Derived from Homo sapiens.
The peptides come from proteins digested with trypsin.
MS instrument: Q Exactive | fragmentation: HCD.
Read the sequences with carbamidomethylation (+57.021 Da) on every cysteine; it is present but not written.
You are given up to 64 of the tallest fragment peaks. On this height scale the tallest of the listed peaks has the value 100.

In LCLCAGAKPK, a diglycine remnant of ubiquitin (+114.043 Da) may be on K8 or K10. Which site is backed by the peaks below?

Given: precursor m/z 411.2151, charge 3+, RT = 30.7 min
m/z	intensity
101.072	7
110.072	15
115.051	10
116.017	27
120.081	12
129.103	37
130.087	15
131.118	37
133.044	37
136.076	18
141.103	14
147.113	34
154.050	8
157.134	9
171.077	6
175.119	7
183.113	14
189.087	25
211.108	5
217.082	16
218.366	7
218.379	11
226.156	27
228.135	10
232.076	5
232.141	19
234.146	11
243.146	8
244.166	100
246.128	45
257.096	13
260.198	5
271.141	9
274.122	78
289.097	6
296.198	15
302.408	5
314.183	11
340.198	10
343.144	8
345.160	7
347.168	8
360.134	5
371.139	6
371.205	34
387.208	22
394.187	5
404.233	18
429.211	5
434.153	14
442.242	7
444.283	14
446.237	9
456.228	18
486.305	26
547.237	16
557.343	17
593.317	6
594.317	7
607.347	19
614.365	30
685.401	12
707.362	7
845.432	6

The site is K8, that is, LCLCAGAK(gg)PK. Ion(s) y1 at 147.113 and y2 at 244.166: match for K8, no match for K10.

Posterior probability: 0.99
Annotation:
  129.103 y1-H2O
  130.087 y1-NH3
  133.044 immonium C(cam)
  147.113 y1
  226.156 y2-H2O
  244.166 y2
  246.128 a2
  274.122 b2
  289.097 int. CAG
  345.160 int. LCA
  360.134 int. CAGA
  371.205 int. GAK(gg)
  387.208 b3
  434.153 int. CLC
  442.242 int. AGAK(gg)
  486.305 y3
  547.237 b4
  557.343 y4
  614.365 y5
  685.401 y6
  845.432 y7